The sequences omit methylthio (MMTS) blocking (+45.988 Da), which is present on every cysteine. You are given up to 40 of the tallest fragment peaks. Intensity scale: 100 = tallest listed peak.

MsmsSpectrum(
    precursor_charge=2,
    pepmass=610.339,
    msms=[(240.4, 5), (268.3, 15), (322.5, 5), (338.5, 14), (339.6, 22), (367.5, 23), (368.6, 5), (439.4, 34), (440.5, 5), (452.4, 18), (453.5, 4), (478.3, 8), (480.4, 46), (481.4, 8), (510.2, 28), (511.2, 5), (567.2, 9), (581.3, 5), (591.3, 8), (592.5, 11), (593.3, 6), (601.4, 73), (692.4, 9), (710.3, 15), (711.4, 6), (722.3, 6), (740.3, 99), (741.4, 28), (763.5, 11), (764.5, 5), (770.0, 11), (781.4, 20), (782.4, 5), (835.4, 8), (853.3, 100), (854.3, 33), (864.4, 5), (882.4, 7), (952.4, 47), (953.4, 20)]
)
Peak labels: y3 +TYR at 439.4, y4 +A at 510.2, y6 +ET at 740.3, y7 +L at 853.3, y8 +V at 952.4, b3 +GPI at 268.3, b5 +VL at 480.4, b7 +ET at 710.3, b8 +A at 781.4, b9 +T at 882.4, y6-H2O at 722.3, y7-H2O at 835.4, b6-H2O at 591.3, b7-H2O at 692.4, b8-H2O at 763.5, b9-H2O at 864.4, a5 at 452.4, a6 at 581.3, precursor-H2O++ at 601.4, y3 13C at 440.5, b5 13C at 481.4, y4 13C at 511.2, b7 13C at 711.4, y6 13C at 741.4, b8-H2O 13C at 764.5, b8 13C at 782.4, y7 13C at 854.3, y8 13C at 953.4
Top hit: GPIVLETATYR, probability 0.99
Backbone bonds with an ion: 6 of 10
Source protein: Pyruvate dehydrogenase E1 component subunit alpha (BEMITA_LOCUS9060, A0A7S5LJX1)
Protein positions: 277-287
Observed mass: 1218.663 Da
Residues whose order the peaks leave open: G1-I3, E6-T7, Y10-R11

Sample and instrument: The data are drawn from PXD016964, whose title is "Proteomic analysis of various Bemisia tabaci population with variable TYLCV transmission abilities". The biological material was derived from Bemisia tabaci. Sample conditions: material: whole adult insects; medium: cotton seedlings. enzyme=trypsin. MS instrument: LTQ Orbitrap Velos. Low-resolution MS/MS; allow 0.5 m/z on fragment masses.